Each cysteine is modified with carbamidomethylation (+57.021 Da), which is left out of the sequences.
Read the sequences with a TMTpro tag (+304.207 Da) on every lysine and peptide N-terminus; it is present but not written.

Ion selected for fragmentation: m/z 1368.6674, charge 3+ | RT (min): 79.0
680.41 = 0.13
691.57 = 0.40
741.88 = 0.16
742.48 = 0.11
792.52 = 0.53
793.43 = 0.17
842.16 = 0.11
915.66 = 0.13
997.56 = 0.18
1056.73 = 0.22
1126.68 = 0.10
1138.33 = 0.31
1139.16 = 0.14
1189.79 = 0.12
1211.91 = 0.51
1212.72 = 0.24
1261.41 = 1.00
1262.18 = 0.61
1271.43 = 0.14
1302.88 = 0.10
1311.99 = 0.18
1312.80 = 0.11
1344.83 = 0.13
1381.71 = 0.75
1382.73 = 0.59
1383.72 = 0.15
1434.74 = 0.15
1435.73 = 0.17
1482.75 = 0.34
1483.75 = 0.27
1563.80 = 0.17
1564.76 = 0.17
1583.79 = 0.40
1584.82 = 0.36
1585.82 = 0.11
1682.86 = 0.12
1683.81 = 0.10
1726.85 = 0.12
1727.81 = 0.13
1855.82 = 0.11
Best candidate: MQDLPEESSLEYQQEYFVTTPGTETSETQK [0.90]
Monoisotopic mass: 4102.9702 Da
Precursor mass error: +2.5 ppm
Taxon: Homo sapiens
Residues the ladder does not order: M1-S8, S9-L10, Q13-E15, P21-T23, T25-E27, T28-K30
Annotation: 680.41 = y3 | 997.56 = y6 | 1126.68 = y7 | 1381.71 = y10 | 691.57 = y10(2+) | 1482.75 = y11 | 741.88 = y11(2+) | 1583.79 = y12 | 1682.86 = y13 | 842.16 = y13(2+) | 915.66 = y14(2+) | 1189.79 = y18(2+) | 1271.43 = y19(2+) | 1435.73 = y22(2+) | 1434.74 = b10 | 1563.80 = b11 | 1726.85 = b12 | 1056.73 = b15(2+) | 1138.33 = b16(2+) | 1211.91 = b17(2+) | 1261.41 = b18(2+) | 1311.99 = b19(2+) | 1302.88 = b19-H2O(2+) | 792.52 = b4 or y12(2+) | 1382.73 = y10 isotope | 1483.75 = y11 isotope | 1564.76 = b11 isotope | 1584.82 = y12 isotope | 1683.81 = y13 isotope | 1727.81 = b12 isotope

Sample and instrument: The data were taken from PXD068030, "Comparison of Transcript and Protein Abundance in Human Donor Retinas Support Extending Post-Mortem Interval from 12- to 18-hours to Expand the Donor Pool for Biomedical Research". The material is from Homo sapiens. The sample: material: retina (macular punch inferior to fovea); mixed in multiplex: post-mortem interval 12 h and 18 h, 7 donors; fraction: high pH fraction 20% acetonitrile. The enzyme used for digestion was trypsin. Instrument: Orbitrap Eclipse; fragmentation: CID. Low-resolution MS/MS; allow 0.5 m/z on fragment masses.